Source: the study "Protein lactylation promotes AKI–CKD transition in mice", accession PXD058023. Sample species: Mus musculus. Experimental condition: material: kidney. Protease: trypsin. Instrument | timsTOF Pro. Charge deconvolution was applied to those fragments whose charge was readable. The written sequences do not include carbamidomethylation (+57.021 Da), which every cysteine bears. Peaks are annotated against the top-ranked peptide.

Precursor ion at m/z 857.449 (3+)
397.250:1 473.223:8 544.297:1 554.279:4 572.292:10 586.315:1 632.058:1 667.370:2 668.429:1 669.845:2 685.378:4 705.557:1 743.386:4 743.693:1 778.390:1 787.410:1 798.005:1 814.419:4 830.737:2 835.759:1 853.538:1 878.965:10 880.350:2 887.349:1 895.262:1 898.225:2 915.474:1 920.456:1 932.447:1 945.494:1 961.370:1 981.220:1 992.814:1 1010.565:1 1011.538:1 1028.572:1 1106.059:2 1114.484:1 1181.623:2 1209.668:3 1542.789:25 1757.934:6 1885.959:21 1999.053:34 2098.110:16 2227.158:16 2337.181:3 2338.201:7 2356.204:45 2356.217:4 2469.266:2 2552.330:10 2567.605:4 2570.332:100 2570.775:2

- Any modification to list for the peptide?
  Yep: hydroxyisobutyrylation on K8.

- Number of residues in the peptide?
  Length: 21 residues.

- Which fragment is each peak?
  397.250 = y3+, 473.223 = b4+, 544.297 = a5+, 554.279 = b5-H2O+, 572.292 = b5+, 667.370 = b6-H2O+, 669.845 = y11++, 685.378 = b6+, 743.386 = y12++, 814.419 = b7+, 878.965 = y14++, 1209.668 = y10+, 1542.789 = y13+, 1885.959 = y15+, 1999.053 = y16+, 2098.110 = y17+, 2227.158 = y18+, 2338.201 = y19-H2O+, 2356.204 = y19+, 2469.266 = y20+, 2570.332 = prec+

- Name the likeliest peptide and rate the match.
  TIEEVIEK(hib)GFEDDRIEALLHK
ID confidence: 90%

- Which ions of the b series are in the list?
  b4, b5, b6 and b7.